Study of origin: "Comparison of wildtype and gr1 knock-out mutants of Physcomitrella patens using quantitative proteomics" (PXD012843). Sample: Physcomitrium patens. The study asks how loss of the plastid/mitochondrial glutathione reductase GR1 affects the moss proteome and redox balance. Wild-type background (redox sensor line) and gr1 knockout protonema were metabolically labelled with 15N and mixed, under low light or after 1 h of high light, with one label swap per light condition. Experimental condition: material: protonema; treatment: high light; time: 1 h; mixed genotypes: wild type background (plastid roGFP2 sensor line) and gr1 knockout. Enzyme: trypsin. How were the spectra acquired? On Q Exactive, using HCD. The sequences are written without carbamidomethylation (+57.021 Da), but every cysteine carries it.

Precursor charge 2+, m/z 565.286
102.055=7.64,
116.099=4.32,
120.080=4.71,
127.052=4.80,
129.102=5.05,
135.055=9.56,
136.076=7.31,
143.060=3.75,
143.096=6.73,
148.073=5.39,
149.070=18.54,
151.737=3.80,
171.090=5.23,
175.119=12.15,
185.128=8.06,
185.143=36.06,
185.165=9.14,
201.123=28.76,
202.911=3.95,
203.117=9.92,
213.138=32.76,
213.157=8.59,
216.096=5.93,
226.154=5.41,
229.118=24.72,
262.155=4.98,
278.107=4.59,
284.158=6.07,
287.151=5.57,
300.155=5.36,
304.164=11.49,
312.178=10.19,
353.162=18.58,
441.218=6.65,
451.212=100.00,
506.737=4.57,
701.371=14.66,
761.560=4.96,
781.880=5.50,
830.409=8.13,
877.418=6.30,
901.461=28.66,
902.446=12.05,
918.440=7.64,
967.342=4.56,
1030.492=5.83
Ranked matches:
#1 VEAEFLEHR - near certain
Molecular formula: C50H76N14O16 | Calculated monoisotopic mass: 1128.5564 Da | Matched intensity: 30% | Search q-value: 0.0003 | Protein's organism: Physcomitrium patens
Annotated peaks:
102.055=7.64 Imm-E,
116.099=4.32 unassigned,
120.080=4.71 Imm-F,
127.052=4.80 unassigned,
129.102=5.05 unassigned,
135.055=9.56 unassigned,
136.076=7.31 unassigned,
143.060=3.75 unassigned,
143.096=6.73 unassigned,
148.073=5.39 unassigned,
149.070=18.54 unassigned,
151.737=3.80 unassigned,
171.090=5.23 unassigned,
175.119=12.15 y(1),
185.128=8.06 unassigned,
185.143=36.06 unassigned,
185.165=9.14 unassigned,
201.123=28.76 a(2),
202.911=3.95 unassigned,
203.117=9.92 unassigned,
213.138=32.76 unassigned,
213.157=8.59 unassigned,
216.096=5.93 unassigned,
226.154=5.41 unassigned,
229.118=24.72 b(2),
262.155=4.98 unassigned,
278.107=4.59 unassigned,
284.158=6.07 unassigned,
287.151=5.57 unassigned,
300.155=5.36 b(3),
304.164=11.49 unassigned,
312.178=10.19 y(2),
353.162=18.58 unassigned,
441.218=6.65 y(3),
451.212=100.00 unassigned,
506.737=4.57 y(8)-H2O++,
701.371=14.66 y(5),
761.560=4.96 unassigned,
781.880=5.50 unassigned,
830.409=8.13 y(6),
877.418=6.30 unassigned,
901.461=28.66 y(7),
902.446=12.05 unassigned,
918.440=7.64 unassigned,
967.342=4.56 unassigned,
1030.492=5.83 y(8)